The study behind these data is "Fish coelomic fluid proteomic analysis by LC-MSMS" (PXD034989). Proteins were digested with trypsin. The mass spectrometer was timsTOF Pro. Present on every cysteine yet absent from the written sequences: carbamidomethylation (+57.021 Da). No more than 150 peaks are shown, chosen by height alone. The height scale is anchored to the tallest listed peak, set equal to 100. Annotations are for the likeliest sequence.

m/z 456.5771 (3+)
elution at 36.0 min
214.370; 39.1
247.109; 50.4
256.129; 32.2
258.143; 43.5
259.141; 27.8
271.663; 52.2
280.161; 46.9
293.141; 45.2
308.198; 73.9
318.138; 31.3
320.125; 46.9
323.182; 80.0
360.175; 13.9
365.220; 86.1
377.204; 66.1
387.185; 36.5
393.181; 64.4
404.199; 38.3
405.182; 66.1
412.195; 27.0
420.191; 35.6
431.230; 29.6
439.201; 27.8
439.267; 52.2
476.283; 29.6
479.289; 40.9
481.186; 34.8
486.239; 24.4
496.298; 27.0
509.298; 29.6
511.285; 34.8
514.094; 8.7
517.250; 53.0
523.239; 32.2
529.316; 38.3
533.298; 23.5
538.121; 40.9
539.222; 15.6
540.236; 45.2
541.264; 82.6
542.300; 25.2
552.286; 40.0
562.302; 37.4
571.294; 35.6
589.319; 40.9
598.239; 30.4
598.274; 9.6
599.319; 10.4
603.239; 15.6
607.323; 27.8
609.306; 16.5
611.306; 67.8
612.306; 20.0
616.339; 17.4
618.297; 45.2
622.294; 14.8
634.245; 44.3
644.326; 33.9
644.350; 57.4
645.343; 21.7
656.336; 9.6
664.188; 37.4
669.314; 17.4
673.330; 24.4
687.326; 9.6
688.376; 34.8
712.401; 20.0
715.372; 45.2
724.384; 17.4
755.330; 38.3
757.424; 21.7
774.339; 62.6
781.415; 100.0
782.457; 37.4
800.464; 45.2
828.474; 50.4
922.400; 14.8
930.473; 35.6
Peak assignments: 377.204 = y3 | 611.306 = y5 | 724.384 = y6 | 781.415 = y7 | 562.302 = y10++ | 644.350 = b6 | 757.424 = b7 | 828.474 = b8 | 258.143 = y2-H2O | 360.175 = y3-NH3 | 523.239 = y4-NH3 | 612.306 = y5 isotope
Candidates:
- IMKDVGLAYTEK, probability 0.98
Chemical formula: C61H102N14O19S; Theoretical neutral mass: 1366.7166 Da; Precursor error: -5.2 ppm; Intensity explained: 18%; Cleavages seen: 6 of 11; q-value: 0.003; Source protein: Vitellogenin (I3WTR0); Location: 86-97; Residues the ladder does not order: I1-M2, K3-V5, T10-K12